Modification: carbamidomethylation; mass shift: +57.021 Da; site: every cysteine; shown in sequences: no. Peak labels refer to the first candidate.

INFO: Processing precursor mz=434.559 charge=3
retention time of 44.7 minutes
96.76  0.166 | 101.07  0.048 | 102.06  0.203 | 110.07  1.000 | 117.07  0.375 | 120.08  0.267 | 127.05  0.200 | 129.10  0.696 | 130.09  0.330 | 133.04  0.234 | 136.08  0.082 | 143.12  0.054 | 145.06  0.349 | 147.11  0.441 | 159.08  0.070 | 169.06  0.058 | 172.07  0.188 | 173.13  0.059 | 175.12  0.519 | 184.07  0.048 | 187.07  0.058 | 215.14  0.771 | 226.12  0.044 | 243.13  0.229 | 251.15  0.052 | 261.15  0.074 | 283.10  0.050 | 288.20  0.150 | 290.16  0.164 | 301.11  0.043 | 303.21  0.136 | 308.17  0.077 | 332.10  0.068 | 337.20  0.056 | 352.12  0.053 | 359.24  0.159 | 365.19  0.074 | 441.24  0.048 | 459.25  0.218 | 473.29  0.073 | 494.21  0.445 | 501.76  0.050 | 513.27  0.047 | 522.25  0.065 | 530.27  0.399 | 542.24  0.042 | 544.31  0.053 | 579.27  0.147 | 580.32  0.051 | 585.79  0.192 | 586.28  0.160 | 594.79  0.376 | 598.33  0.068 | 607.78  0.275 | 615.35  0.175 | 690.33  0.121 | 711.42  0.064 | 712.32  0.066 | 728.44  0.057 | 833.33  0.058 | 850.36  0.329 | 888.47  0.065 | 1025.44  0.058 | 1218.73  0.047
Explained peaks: 215.14 [a2]; 129.10 [y1-H2O]; 147.11 [y1]; 530.27 [y9++]; 594.79 [y10++]; 130.09 [y1-NH3]; 133.04 [C(cam) immonium]; 243.13 [b2]; 459.25 [y4]; 102.06 [E immonium]; 585.79 [y10-H2O++]; 615.35 [y5]; 586.28 [y10-NH3++]; 261.15 [y2]; 598.33 [y5-NH3]; 332.10 [internal-GNC]; 888.47 [y7]; 711.42 [y6-NH3]; 728.44 [y6]; 501.76 [y8++]; 283.10 [internal-EGN-H2O]; 441.24 [y4-H2O]; 301.11 [internal-EGN]
Sequence: IEGNCIRPTNK
P(correct): 99%
Calculated mass: 1300.6558 Da
Backbone bonds with an ion: 9 of 10

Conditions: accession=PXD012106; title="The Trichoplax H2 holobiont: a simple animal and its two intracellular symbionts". Species sampled: Trichoplax sp. H2. Sample details: material: whole animals. The peptides come from proteins digested with trypsin. The spectra come from Q Exactive, and fragmentation was by HCD.